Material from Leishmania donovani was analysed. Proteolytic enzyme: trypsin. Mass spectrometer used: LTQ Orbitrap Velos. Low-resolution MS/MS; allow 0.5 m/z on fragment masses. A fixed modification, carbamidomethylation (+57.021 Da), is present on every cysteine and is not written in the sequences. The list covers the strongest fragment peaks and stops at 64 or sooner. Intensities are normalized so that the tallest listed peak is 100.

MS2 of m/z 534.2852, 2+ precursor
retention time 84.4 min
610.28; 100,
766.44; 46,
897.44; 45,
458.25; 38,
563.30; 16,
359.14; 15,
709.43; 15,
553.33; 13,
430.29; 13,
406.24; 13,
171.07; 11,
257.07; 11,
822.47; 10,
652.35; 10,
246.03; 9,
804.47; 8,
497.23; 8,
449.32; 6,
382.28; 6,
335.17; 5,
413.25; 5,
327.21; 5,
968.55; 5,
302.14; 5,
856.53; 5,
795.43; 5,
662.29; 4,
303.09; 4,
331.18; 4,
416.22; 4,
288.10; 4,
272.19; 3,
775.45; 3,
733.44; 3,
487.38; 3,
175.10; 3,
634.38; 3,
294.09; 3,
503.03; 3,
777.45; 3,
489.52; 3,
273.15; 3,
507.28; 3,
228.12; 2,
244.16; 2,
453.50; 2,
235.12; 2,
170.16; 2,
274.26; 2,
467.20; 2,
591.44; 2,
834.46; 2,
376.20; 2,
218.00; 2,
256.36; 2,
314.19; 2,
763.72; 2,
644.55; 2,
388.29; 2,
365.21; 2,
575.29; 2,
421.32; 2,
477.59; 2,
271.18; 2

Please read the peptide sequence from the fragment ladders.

The uncharged mass of the precursor at m/z 534.2852 (2+) is 1066.556 Da.

y series, read from the C-terminus, starting from water plus a proton (19.018):
y 335.17: +316.15 = possibly C(+57.02) + R (order not shown)
y 406.24: +71.07 = A
y 553.33: +147.09 = F
y 610.28: +56.95 = G
y 709.43: +99.15 = V
y 766.44: +57.01 = G
y 897.44: +131.00 = M
y 968.55: +71.11 = A
Subtracting the last y ion from MH+: 99.01 = V

b series (read from the N-terminus; start 1.007, a proton):
b2 171.07: +170.06 = possibly A + V, or G + L/I (order not shown)
b3 302.14: +131.07 = M
b4 359.14: +57.00 = G
b5 458.25: +99.11 = V
b7 662.29: +204.04 = possibly F + G, or G + M(+15.99) (order not shown)
b8 733.44: +71.15 = A
b9 834.46: +101.02 = T
Beyond the last b ion, up to the whole peptide (MH+, less water): 215.09 = possibly K/Q + S, or N + T (order not shown)

The steps fix VAMGVGFAT[gap 215.09], where a mass stands for residues that they leave open.

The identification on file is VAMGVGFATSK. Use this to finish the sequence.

215.09 = SK (calculated 215.127)
Total: 1066.548 Da calculated, 1066.556 Da from the precursor.

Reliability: secure
Annotation: 171.07 b2, 302.14 b3, 331.18 a4, 335.17 y3, 359.14 b4, 406.24 y4, 430.29 a5, 449.32 y9^2, 458.25 b5, 497.23 b6-H2O, 553.33 y5, 610.28 y6, 634.38 a7, 662.29 b7, 709.43 y7, 733.44 b8, 766.44 y8, 834.46 b9, 897.44 y9, 968.55 y10